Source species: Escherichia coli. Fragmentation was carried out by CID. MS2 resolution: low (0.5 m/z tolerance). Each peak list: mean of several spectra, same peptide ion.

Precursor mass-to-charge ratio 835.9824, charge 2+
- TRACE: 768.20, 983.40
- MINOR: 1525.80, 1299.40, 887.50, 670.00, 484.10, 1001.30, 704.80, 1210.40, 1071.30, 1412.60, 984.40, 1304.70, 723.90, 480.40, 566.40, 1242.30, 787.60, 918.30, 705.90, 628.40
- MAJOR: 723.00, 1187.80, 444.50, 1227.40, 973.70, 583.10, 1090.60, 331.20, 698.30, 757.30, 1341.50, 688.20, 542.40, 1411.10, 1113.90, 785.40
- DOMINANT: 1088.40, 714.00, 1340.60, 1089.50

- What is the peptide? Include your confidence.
  LLQEVDSESLLIALK, probability 0.99

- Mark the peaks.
  331.20: y3, 444.50: y4, 484.10: b4, 566.40: b5-NH3, 583.10: b5, 698.30: b6, 714.00: y13-H2O++, 723.00: y13++, 757.30: y7, 768.20: b7-NH3, 785.40: b7, 973.70: y9, 983.40: b9-H2O, 984.40: b9-NH3, 1001.30: b9, 1071.30: y10-NH3, 1088.40: y10, 1089.50: y10 isotope, 1187.80: y11, 1210.40: b11-NH3, 1227.40: b11, 1340.60: b12, 1341.50: b12 isotope

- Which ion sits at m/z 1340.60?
  The peak at m/z 1340.60 comes from b12, that is, the first 12 residues (LLQEVDSESLLI), charge 1+.

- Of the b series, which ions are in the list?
  b4, b5, b6, b7, b9, b11 and b12.

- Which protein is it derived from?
  Flagellar motor switch protein FliG (fliG, P0ABZ1), residues 250 to 264.

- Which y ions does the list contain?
  y3, y4, y7, y9, y10, y11 and y13.